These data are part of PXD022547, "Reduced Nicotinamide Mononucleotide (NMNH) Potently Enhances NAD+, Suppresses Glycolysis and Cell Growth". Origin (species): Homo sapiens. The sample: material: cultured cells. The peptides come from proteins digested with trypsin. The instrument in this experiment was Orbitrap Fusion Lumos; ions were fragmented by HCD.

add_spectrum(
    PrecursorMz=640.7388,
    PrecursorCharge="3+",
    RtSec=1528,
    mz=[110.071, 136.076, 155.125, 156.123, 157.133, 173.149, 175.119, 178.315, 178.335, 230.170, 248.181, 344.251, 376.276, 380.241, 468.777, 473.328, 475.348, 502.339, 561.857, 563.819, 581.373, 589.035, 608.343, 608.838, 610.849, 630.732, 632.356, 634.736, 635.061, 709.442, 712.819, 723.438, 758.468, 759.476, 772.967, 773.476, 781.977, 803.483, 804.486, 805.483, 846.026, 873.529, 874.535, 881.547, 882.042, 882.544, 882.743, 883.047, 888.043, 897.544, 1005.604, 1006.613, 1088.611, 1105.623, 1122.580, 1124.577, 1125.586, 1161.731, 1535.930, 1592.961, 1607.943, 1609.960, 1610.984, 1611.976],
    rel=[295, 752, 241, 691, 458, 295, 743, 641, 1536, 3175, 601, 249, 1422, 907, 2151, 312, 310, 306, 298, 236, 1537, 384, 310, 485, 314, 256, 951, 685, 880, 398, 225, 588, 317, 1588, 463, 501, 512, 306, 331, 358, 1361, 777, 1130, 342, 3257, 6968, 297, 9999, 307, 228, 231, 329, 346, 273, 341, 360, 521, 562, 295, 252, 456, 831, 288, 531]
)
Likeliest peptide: [TMT6plex]-GK[TMT6plex]DASGNK[TMT6plex]VK[TMT6plex], probability 98%
Modified residues: a TMT 6/10/11-plex tag on the N-terminus, a TMT 6/10/11-plex tag on K2, a TMT 6/10/11-plex tag on K8 and a TMT 6/10/11-plex tag on K10; Calculated monoisotopic mass: 1919.1975 Da; Intensity explained: 23%; Bonds covered: 5 of 9; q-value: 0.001; Organism: Homo sapiens; Observed mass: 1919.195 Da
Ions assigned: {"230.170": "intact tag", "376.276": "y1", "380.241": "b3^2+", "475.348": "y2", "502.339": "y5^2+", "581.373": "y7^2+", "634.736": "prec-H2O^3+", "635.061": "prec-NH3^3+", "723.438": "b8^2+", "759.476": "b3", "772.967": "b9^2+", "773.476": "b9^2+ 13C", "1088.611": "b7", "1161.731": "y7"}